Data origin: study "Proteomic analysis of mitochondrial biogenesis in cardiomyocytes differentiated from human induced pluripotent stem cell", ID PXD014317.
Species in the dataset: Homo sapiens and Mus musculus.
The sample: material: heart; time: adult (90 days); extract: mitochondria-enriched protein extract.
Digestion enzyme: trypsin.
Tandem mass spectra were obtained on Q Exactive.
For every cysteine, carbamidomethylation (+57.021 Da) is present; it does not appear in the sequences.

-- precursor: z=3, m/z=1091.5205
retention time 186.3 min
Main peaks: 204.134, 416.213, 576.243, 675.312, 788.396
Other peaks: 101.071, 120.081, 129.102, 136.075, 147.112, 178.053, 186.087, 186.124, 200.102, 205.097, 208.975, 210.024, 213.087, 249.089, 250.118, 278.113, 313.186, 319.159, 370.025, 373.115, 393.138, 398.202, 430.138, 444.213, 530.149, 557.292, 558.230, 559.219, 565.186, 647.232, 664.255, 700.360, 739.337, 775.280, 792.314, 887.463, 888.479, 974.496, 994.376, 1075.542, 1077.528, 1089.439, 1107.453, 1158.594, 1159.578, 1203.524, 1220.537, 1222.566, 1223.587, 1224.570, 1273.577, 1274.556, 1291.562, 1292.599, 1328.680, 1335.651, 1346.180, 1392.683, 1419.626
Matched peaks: y_1 (147.112), y_2 (204.134), y_3 (319.159), y_4 (416.213), y_5 (576.243), y_6 (675.312), y_7 (788.396), y_8 (887.463), y_9 (974.496), y_10 (1075.542), y_11 (1222.566), y_12 (1335.651), y_13 (1392.683), b_2 (278.113), b_3 (393.138), b_5 (565.186), b_6 (664.255), b_7 (792.314), b_9 (994.376), b_10 (1107.453), b_11 (1220.537), b_13 (1419.626), y_1-H2O (129.102), y_2-H2O (186.124), y_4-H2O (398.202), y_5-H2O (558.230), y_5-NH3 (559.219), y_13-CH4SO (1328.680), y_26-NH3 2+ (1346.180), b_6-NH3 (647.232), b_7-NH3 (775.280), b_10-H2O (1089.439), b_11-NH3 (1203.524), b_12-H2O (1273.577), b_12-NH3 (1274.556), a_2 (250.118), int(QG) (186.087), int(AQ) (200.102), int(GF) (205.097), int(PD) (213.087), int(M(ox)T) (249.089), int(LAQ) (313.186), int(CPD) (373.115), int(CPDG) (430.138), immonium Q (101.071), immonium F (120.081), immonium Y (136.075)
Ranked matches:
1) NYDGDVQSDILAQGFGSLGLM(ox)TSVLVCPDGK | near certain
Modified residues: oxidation on M21
Mass error: +0.6 ppm
Bonds covered: 22 of 30
Order taken from the database: N1-Y2, G4-D5, S8-D9, A12-Q13, G14-L18